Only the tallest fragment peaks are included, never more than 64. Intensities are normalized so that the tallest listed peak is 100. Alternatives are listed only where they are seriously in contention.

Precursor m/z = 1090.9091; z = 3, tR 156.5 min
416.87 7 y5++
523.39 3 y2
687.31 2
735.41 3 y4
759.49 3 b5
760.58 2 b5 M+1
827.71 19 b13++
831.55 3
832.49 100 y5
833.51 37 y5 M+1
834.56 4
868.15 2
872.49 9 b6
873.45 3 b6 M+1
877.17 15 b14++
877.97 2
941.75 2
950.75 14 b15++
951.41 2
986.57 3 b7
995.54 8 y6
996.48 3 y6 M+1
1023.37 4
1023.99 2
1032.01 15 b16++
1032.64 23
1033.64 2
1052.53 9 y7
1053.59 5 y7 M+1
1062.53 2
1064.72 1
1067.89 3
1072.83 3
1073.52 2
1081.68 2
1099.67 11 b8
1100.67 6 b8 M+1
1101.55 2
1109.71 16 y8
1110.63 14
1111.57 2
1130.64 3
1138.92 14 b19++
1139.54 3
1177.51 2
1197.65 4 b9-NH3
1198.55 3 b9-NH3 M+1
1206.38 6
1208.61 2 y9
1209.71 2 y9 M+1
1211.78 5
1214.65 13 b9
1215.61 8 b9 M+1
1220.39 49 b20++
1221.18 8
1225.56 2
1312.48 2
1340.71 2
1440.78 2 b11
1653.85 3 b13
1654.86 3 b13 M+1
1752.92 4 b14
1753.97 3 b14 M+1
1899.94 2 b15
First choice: (+229.16)-NSNTLLNLDPENVVFYVGGYPPDFK(+229.16)
Probability: 0.99
Formula: C146[13C]8H230N32[15N]2O44
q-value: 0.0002
Protein: Laminin subunit alpha-3 (LAMA3, Q16787)

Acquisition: The sample is from Homo sapiens. Proteins were proteolysed with trypsin. Spectra were acquired by CID fragmentation; the instrument was Orbitrap Fusion Lumos. Expect fragment mass errors of up to 0.5 m/z.